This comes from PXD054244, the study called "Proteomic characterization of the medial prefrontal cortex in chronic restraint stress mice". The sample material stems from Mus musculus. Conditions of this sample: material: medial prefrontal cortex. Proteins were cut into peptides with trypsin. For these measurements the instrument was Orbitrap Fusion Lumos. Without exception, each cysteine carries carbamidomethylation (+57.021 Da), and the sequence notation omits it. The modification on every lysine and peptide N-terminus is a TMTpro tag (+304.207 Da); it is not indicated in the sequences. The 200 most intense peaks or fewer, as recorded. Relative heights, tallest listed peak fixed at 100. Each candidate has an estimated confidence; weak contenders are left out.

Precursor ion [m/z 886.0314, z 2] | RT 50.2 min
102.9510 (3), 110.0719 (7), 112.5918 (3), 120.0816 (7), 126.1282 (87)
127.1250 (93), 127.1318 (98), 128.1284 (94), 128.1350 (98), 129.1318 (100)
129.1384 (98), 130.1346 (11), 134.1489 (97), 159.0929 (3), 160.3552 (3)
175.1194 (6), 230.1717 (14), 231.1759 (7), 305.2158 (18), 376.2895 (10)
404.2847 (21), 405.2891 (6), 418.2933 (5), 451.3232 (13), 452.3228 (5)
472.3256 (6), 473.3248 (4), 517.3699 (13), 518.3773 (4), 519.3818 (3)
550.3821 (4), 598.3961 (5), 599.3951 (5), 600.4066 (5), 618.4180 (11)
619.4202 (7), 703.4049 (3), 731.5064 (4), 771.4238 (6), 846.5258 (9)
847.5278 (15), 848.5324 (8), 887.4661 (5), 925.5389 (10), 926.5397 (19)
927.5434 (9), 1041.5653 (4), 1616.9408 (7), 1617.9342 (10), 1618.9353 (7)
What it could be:
1) VLTIDPTEFK: high, 99%
Elemental formula: C70[13C]14H137N13[15N]4O23
Calculated monoisotopic mass: 1770.0424 Da
Precursor error: +3.3 ppm
Bond coverage: 7 of 9
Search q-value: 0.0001
Order not fixed by the main ion series: P6-E8
Annotation: 129.1318 (reporter), 129.1384 (reporter), 128.1350 (reporter), 127.1318 (reporter), 134.1489 (reporter), 128.1284 (reporter), 127.1250 (reporter), 126.1282 (reporter), 404.2847 (b1), 305.2158 (intact tag), 517.3699 (b2), 451.3232 (y1), 130.1346 (reporter), 618.4180 (b3), 376.2895 (a1), 925.5389 (y5), 846.5258 (b5), 120.0816 (immonium F), 619.4202 (b3 M+1), 405.2891 (b1 M+1), 600.4066 (b3-H2O), 598.3961 (y2), 452.3228 (y1 M+1), 518.3773 (b2 M+1), 731.5064 (b4), 519.3818 (b2 M+2)